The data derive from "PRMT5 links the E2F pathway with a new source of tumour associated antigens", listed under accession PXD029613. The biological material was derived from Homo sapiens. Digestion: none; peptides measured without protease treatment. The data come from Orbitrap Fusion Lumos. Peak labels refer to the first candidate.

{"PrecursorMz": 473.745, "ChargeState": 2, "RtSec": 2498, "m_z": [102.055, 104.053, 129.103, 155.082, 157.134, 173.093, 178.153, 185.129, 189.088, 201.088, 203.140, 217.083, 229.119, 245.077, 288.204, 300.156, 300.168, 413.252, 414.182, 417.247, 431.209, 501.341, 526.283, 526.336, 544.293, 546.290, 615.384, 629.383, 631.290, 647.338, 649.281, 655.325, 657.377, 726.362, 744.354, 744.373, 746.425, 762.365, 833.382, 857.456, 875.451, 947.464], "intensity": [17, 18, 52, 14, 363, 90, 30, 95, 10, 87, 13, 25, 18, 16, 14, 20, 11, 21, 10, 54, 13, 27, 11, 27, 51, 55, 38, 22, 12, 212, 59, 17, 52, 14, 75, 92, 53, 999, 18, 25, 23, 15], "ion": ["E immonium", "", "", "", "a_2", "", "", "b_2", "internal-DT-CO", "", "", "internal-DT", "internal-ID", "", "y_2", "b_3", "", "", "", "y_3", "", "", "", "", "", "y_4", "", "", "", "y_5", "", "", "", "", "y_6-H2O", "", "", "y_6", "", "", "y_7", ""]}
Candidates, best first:
1. AIDTEERL [99%]
Modified residues: none; Formula: C39H67N11O16; Monoisotopic mass: 945.4767 Da; Intensity explained: 69%; Bonds covered: 6 of 7; From protein: Eukaryotic translation initiation factor 4 gamma 1 (EIF4G1, Q04637); Protein positions: 787-794; Species: Homo sapiens; Stretches of unproven order: R7-L8